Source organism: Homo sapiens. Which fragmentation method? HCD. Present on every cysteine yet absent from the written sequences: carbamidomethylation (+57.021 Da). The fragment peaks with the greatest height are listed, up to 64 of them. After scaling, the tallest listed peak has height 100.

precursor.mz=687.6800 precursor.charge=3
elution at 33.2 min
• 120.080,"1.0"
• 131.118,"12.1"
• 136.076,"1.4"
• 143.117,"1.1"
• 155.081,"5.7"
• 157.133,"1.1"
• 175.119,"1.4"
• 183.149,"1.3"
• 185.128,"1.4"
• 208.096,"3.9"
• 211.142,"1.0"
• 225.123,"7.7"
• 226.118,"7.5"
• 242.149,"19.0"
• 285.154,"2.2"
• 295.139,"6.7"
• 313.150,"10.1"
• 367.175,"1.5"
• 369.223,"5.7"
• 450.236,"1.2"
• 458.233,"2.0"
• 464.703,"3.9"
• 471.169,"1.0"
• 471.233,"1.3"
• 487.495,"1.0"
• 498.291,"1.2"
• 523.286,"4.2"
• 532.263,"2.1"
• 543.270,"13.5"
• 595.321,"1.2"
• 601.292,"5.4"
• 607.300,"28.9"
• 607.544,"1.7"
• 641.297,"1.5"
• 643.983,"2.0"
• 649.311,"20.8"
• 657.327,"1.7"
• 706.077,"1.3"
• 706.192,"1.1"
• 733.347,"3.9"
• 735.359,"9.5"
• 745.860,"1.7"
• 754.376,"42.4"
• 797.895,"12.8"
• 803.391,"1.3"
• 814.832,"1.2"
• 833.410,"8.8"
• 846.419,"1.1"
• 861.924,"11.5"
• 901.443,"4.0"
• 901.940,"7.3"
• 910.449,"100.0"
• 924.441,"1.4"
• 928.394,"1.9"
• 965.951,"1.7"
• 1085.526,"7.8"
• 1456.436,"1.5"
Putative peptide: LQPGASPLPDGESEASRPPR (secure, 99%)
PTMs: none
Formula: C87H141N27O31
Monoisotopic mass: 2060.0287 Da
Share of listed intensity explained: 79%
Cleavages seen: 10 of 19
Residues whose order the peaks leave open: L1-Q2, P7-L8, P9-D10, G11-E12, S13-R17
Peak identities: y1 = 175.119; y3 = 369.223; y8++ = 450.236; y10 = 1085.526; y10++ = 543.270; y12++ = 649.311; y14++ = 754.376; y15++ = 797.895; y16++ = 833.410; y17++ = 861.924; y18++ = 910.449; y18+++ = 607.300; b2 = 242.149; y14-NH3++ = 745.860; y18-H2O++ = 901.443; y18-NH3++ = 901.940; b2-NH3 = 225.123; internal PG = 155.081; internal PL-CO = 183.149; internal PL = 211.142; internal QP = 226.118; internal PGAS = 313.150; internal PGASPL = 523.286